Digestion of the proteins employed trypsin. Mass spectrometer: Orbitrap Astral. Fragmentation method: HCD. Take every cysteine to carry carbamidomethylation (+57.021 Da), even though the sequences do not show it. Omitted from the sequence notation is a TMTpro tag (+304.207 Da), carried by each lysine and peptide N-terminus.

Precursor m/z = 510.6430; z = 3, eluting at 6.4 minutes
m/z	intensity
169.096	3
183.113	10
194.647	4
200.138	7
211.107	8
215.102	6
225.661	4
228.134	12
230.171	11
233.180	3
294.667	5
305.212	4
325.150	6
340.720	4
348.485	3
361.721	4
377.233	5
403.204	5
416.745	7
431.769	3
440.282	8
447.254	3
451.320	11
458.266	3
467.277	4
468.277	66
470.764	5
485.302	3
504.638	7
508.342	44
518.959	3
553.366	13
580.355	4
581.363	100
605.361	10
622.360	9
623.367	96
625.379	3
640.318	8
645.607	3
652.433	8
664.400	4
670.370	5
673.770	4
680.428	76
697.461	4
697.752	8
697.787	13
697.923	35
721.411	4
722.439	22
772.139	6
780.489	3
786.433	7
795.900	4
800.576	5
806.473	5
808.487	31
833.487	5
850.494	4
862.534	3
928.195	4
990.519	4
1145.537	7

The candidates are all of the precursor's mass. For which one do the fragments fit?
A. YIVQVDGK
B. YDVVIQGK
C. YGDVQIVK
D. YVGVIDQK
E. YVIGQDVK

Answer: A
Series b and y, matched ions: 10 for A, 3 for B, 3 for C, 2 for D and 4 for E.

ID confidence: 0.99
Ions assigned:
- y1 +K, 451.320
- y2 +G, 508.342
- y3 +D, 623.367
- y4 +V, 722.439
- y4++, 361.721
- y5 +Q, 850.494
- b1 +Y, 468.277
- b2 +I, 581.363
- b3 +V, 680.428
- b4 +Q, 808.487
- y3-H2O, 605.361
- y5-H2O++, 416.745
- a1, 440.282
- a2, 553.366
- a3, 652.433
- a4, 780.489
- precursor-H2O+++, 504.638
- int VQ-CO, 200.138
- int VD, 215.102
- int VQ, 228.134
- tag ion, 305.212